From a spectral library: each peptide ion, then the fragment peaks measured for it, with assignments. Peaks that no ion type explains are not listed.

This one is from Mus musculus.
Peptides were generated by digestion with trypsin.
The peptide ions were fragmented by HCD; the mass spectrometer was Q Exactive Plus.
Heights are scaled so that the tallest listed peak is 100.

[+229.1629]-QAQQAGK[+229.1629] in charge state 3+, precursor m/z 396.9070
101.071	24	imm. Q
172.107	2	internal-AQ-CO
200.103	5	internal-AQ
217.152	3	y2 2+
230.169	50	cleaved tag
330.233	13	a1
358.227	74	b1
376.274	25	y1
401.269	15	a2
412.237	14	b2-NH3
429.264	69	b2
433.296	100	y2
504.333	43	y3
529.328	9	a3
557.323	43	b3
615.364	10	y4-NH3
632.390	4	y4
657.383	3	a4
685.381	6	b4
Estimated confidence: near certain, 99%

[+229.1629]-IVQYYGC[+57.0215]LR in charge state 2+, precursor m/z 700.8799
101.071	2	imm. Q
112.087	2	imm. R-NH3
133.043	11	imm. C(cam)
136.075	31	imm. Y
158.092	7	y1-NH3
175.118	33	y1
230.169	100	cleaved tag
271.176	7	y2-NH3
288.202	7	y2
315.258	25	a1
343.253	27	b1
381.121	2	internal-YGC[+57.0215]
391.195	2	internal-VQY
442.321	13	b2
488.225	2	y4-NH3
570.379	19	b3
651.288	4	y5-NH3
668.312	2	y5
733.443	10	b4
831.374	4	y6
896.501	5	b5
942.410	2	y7-NH3
953.521	5	b6
959.433	8	y7
1058.501	15	y8
1113.555	3	b7
Estimated confidence: near certain, 99%